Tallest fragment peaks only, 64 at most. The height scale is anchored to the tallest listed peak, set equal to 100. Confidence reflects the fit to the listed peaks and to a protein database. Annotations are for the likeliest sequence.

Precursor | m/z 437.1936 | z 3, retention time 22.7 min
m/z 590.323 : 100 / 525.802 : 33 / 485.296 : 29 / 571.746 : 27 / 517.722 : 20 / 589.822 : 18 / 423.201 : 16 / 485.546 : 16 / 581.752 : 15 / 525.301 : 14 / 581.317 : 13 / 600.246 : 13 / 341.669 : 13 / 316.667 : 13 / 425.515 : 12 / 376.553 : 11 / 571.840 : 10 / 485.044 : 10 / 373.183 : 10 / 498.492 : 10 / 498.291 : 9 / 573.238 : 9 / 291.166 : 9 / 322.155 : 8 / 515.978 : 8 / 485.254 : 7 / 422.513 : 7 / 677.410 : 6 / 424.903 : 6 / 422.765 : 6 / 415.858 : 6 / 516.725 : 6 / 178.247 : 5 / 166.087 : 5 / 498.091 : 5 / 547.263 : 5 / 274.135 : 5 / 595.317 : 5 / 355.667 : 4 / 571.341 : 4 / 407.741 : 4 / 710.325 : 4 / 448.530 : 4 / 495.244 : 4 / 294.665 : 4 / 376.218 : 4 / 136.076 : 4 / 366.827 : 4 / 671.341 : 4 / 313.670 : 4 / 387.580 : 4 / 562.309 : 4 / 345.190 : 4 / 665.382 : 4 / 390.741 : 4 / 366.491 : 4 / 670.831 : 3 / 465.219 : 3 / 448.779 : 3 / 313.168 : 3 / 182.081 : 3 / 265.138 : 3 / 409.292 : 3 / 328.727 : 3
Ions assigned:
y_2: 322.155
y_4: 600.246
y_7++: 517.722
y_8++: 581.752
b_4: 547.263
b_4++: 274.135
b_5: 710.325
b_5++: 355.667
y_3-CH4SO: 373.183
y_8-NH3++: 573.238
precursor-CH4SO+++: 415.858
immonium Y: 136.076
Proposed peptides:
  FQRDYYDRM[Oxidation] - probable, 90%
Calculated monoisotopic mass: 1308.5557 Da | Explained intensity: 17% | Cleavages seen: 5 of 8 | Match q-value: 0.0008 | Source protein: Heterogeneous nuclear ribonucleoproteins C1/C2 (HNRNPC, P07910) | Position in protein: 128-136 | Observed mass: 1308.559 Da | Residues whose order the peaks leave open: R3-D4, Y6-D7, R8-M9

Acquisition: Source organism: Homo sapiens. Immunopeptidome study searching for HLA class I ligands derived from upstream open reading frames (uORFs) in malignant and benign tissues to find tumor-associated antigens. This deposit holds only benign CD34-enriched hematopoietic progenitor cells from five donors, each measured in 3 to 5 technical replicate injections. Conditions of this sample: material: CD34-enriched hematopoietic progenitor cells from mobilized blood; clinical group: benign (no hematological malignancy); extract: HLA class I peptides (W6/32 immunoaffinity); method: nano-LC-MS/MS, Orbitrap Fusion Lumos, CID, positive. The peptides were not produced by a protease digestion step. The data were collected using CID fragmentation.